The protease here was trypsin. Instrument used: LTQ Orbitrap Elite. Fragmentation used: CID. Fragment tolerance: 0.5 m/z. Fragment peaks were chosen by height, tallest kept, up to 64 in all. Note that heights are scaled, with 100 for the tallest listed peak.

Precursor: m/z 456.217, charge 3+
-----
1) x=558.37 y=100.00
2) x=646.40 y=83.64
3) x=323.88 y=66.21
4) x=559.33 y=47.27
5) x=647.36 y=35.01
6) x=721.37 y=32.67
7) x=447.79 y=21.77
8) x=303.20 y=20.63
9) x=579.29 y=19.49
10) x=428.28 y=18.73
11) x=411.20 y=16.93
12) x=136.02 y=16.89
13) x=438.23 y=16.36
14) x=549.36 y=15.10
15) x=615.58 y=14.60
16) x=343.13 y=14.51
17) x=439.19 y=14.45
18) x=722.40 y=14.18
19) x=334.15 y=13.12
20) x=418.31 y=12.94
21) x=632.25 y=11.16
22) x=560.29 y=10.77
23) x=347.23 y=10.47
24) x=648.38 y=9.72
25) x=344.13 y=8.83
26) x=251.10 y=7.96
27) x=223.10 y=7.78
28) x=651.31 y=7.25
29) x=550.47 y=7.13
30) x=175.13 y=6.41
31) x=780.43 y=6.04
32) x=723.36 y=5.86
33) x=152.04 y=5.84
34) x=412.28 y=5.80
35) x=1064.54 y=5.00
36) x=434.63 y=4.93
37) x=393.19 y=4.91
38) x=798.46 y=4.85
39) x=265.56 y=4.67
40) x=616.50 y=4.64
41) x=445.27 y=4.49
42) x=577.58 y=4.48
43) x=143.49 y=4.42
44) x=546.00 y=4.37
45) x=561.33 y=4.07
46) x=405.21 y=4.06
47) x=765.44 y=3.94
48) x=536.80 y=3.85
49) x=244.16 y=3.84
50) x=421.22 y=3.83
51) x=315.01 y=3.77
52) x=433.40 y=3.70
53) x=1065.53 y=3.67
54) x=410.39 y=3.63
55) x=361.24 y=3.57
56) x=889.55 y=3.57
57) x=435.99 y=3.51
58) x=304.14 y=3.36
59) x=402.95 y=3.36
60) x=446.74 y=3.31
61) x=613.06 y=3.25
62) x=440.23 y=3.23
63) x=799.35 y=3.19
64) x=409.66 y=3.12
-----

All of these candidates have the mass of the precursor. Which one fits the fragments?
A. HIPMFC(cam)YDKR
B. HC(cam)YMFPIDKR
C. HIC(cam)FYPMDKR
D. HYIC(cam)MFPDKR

C, that is, HIC(cam)FYPMDKR.

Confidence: very strong, 99%
Peak identities:
175.13 → y1
303.20 → y2
418.31 → y3
549.36 → y4
646.40 → y5
323.88 → y5^2+
615.58 → y9^2+
251.10 → b2
411.20 → b3
558.37 → b4
721.37 → b5
361.24 → b5^2+
409.66 → b6^2+
1064.54 → b8
393.19 → b3-H2O
136.02 → imm Y
412.28 → b3 isotope
550.47 → y4 isotope
559.33 → b4 isotope
647.36 → y5 isotope
722.40 → b5 isotope
1065.53 → b8 isotope